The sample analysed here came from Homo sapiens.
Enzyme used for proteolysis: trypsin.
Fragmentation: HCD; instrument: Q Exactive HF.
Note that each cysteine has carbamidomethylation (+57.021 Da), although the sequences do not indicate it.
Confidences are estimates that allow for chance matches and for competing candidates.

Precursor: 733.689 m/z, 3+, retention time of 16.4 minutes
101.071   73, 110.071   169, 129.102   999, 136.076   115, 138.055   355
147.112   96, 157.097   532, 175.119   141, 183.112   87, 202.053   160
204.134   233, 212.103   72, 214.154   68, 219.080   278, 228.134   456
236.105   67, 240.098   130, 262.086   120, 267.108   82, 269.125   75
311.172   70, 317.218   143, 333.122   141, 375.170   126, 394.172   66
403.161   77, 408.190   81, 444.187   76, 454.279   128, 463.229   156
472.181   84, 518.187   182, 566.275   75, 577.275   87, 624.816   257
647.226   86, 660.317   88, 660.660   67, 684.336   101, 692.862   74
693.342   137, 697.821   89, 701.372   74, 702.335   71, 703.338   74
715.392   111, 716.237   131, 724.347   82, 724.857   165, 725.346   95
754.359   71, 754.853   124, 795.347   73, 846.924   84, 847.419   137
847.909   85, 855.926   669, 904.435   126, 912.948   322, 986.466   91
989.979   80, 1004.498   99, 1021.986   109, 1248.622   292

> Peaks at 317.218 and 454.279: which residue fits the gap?
Gap of 137.061 observed, consistent with residue mass 137.059 for histidine (H).

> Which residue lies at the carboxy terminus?
K, lysine.

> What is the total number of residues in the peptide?
21 residues.

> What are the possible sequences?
{"GVAM(ox)NPVEHPFGGGNHQHIGK": "very strong, 99%"}

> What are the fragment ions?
[(129.102, "a2"), (855.926, "y16^2"), (157.097, "b2"), (228.134, "b3"), (912.948, "y17^2"), (1248.622, "y12"), (219.080, "int(AM(ox))"), (624.816, "y12^2"), (204.134, "y2"), (110.071, "imm(H)"), (463.229, "int(PVEH)"), (317.218, "y3"), (333.122, "int(AM(ox)N)"), (693.342, "y13^2"), (847.419, "y16-17^2"), (454.279, "y4"), (375.170, "b4"), (904.435, "y17-17^2"), (262.086, "int(M(ox)N)"), (1021.986, "y19^2"), (1004.498, "y10"), (147.112, "y1"), (986.466, "y18^2"), (846.924, "y16-18^2"), (472.181, "b5-17"), (267.108, "int(EH)"), (989.979, "y19-64^2"), (101.071, "imm(Q)"), (212.103, "int(NP)"), (311.172, "b4-64")]

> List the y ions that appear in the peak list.
y1, y2, y3, y4, y10, y12, y13, y16, y17, y18 and y19.

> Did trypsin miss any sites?
No missed sites.

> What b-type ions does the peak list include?
b2, b3 and b4.